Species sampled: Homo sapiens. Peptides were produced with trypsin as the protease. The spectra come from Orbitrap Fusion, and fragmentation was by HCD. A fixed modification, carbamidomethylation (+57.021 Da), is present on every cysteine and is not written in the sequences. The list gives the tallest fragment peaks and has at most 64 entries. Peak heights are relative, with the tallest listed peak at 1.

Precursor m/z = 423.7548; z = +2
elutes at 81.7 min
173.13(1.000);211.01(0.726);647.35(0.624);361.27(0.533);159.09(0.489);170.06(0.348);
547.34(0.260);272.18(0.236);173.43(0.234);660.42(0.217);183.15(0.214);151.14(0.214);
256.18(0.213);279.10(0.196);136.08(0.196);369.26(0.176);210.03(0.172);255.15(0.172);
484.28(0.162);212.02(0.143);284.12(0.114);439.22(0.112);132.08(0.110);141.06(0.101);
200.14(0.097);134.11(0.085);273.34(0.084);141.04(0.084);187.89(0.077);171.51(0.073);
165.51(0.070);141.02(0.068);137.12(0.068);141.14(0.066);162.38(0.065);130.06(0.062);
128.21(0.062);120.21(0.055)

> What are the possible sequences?
1. WLGEPIK[+4.0251] (confidence 98%)

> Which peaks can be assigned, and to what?
y1 at 151.14 | y3 at 361.27 | y5 at 547.34 | y6 at 660.42 | y1-NH3 at 134.11 | a2 at 272.18 | int(GEP) at 284.12 | imm W at 159.09

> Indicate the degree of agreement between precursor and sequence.
A theoretical m/z of 423.7547 puts the error at +0.2 ppm.